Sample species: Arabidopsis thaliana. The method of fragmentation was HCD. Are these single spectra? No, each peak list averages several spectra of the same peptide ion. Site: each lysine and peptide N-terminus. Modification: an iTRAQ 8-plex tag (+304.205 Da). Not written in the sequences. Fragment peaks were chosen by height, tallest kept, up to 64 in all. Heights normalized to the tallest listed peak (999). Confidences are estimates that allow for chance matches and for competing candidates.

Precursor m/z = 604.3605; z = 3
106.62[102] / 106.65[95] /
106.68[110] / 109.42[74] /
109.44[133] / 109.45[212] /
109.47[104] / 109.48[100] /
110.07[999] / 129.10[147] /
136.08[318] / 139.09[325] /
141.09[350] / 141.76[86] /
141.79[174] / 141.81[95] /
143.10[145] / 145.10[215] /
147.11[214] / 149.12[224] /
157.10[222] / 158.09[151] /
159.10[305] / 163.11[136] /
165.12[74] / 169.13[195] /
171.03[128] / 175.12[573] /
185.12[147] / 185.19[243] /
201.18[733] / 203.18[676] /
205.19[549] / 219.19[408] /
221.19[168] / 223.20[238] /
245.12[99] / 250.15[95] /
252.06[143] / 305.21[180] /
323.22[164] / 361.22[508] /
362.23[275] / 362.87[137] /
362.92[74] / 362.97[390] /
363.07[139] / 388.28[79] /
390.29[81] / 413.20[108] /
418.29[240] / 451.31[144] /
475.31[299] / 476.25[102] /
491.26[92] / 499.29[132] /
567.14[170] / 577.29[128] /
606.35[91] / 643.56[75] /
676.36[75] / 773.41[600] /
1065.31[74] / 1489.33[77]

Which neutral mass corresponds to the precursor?
1810.060 Da, calculated as (m/z − 1.00728) × 3.

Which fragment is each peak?
y1 (175.12); y3 (361.22); y4 (476.25); y5 (577.29); y6 (676.36); y7 (773.41); b1 (418.29); b2 (475.31); b3 (606.35); y1-NH3 (158.09); y2-NH3 (245.12); a1 (390.29); internal PVTD (413.20); cleaved tag (305.21); y3 13C (362.23)

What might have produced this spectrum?
LGMKPVTDVSR
Conf.: 99%

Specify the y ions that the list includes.
y1, y3, y4, y5, y6 and y7.

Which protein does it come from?
Nascent polypeptide-associated complex subunit alpha-like protein 4 (At4g10480, Q9SZY1), residues 78 to 88.

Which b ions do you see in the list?
b1, b2 and b3.

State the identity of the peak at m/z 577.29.
The ion at m/z 577.29 is y5, corresponding to the last 5 residues (TDVSR), charge 1+.